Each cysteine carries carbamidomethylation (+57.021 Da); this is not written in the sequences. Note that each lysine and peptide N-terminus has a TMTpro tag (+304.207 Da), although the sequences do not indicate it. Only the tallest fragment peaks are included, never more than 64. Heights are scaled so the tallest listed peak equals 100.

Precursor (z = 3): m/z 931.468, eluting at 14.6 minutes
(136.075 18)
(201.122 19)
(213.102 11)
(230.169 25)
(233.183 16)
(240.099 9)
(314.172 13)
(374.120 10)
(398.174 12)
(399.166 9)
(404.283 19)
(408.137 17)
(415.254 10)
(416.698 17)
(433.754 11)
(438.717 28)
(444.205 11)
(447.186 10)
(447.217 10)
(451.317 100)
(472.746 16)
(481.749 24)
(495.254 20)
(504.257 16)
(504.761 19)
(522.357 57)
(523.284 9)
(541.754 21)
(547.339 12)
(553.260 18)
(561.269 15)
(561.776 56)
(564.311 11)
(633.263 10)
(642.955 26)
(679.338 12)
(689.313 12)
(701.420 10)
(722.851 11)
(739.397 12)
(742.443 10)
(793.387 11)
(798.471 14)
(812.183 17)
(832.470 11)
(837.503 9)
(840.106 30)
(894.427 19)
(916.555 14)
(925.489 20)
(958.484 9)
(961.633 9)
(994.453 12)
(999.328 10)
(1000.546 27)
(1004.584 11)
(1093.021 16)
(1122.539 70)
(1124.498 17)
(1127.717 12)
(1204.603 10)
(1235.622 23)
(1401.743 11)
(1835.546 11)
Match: VCDNTLDIIAEYDEEWAK
Confidence: secure, 99%
Cleavages seen: 10 of 17
Protein: Kinesin-associated protein 3 (KIFAP3, Q92845)
Species: Homo sapiens
Observed mass: 2791.382 Da
Order not fixed by the main ion series: L6-D7, A10-W16
Assigned peaks: y1 451.317; b7 1122.539; y2 522.357; b8 1235.622; b1 404.283; b5 894.427; imm(Y) 136.075; internal EYD 408.137; internal IAE 314.172; b3 679.338; y9++ 722.851; b10-H2O 1401.743; internal DNTL 444.205; b4 793.387; b2 564.311; internal DEE 374.120

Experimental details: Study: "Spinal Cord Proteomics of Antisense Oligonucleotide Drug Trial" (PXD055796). This sample is of Homo sapiens origin. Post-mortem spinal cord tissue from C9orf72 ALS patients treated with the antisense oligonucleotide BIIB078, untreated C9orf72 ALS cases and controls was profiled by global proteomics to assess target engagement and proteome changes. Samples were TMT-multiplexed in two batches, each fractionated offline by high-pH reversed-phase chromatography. Recorded for this sample: run type: fraction series; material: spinal cord tissue; extract: high-pH reversed-phase peptide fraction; fraction: 57. Protein cleavage by trypsin. Which instrument and fragmentation? Orbitrap Astral and HCD.